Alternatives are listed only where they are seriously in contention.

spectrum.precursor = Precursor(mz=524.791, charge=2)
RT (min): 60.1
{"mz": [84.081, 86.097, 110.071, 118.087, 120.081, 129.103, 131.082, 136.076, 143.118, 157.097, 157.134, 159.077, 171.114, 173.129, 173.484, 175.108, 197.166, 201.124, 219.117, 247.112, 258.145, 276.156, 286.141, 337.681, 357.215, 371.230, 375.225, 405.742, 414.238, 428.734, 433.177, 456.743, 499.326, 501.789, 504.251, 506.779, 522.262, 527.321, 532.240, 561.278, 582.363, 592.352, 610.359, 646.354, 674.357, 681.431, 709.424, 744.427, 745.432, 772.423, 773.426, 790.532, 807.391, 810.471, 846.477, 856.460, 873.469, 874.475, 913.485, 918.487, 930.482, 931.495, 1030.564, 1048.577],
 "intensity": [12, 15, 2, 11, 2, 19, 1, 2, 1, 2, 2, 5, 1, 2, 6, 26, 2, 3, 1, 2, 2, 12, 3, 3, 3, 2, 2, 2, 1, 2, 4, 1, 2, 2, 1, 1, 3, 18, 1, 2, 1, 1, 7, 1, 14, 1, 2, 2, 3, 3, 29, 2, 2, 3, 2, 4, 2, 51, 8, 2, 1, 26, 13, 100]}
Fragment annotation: [(118.087, "y(1) +V"), (175.108, "y(2) +G"), (276.156, "y(3) +T"), (375.225, "y(4) +V"), (522.262, "y(5) +M[Oxidation]"), (807.391, "y(8) +DGL"), (357.215, "b(3) +KLD"), (414.238, "b(4) +G"), (527.321, "b(5) +L"), (674.357, "b(6) +M[Oxidation]"), (337.681, "b(6)++"), (773.426, "b(7) +V"), (874.475, "b(8) +T"), (931.495, "b(9) +G"), (157.097, "y(2)-H2O"), (258.145, "y(3)-H2O"), (504.251, "y(5)-H2O"), (610.359, "b(6)-CH4SO"), (709.424, "b(7)-CH4SO"), (810.471, "b(8)-CH4SO"), (856.460, "b(8)-H2O"), (428.734, "b(8)-H2O++"), (913.485, "b(9)-H2O"), (499.326, "a(5)"), (745.432, "a(7)"), (846.477, "a(8)"), (1048.577, "p"), (131.082, "TG-CO internal"), (143.118, "GL-CO internal"), (159.077, "TG internal"), (171.114, "GL internal"), (173.129, "VT-CO internal"), (201.124, "VT internal"), (219.117, "M[Oxidation]V-CO internal"), (247.112, "M[Oxidation]V internal"), (286.141, "LDG internal"), (433.177, "DGLM[Oxidation] internal"), (84.081, "Imm-K-NH3"), (86.097, "Imm-L/I")]
Sequences that fit: {"KLDGLM[Oxidation]VTGV": "99%"}
Modified residues: oxidation on M6
Monoisotopic mass: 1047.5634 Da
Share of listed intensity explained: 84%
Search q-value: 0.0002
Protein match: Disco-interacting protein 2 homolog A (DIP2A, Q14689)
Residues the ladder does not order: K1-L2

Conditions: This sample is of Homo sapiens origin. The sample: run type: fraction series; strain: SK-N-MC expressing HLA-A*02:01; material: cells; health: Ewing sarcoma; treatment: untreated; extract: HLA class I peptides (bb7.2 immunoprecipitation); fraction: 4. The samples were not digested with a protease. Spectra were acquired on Orbitrap Fusion.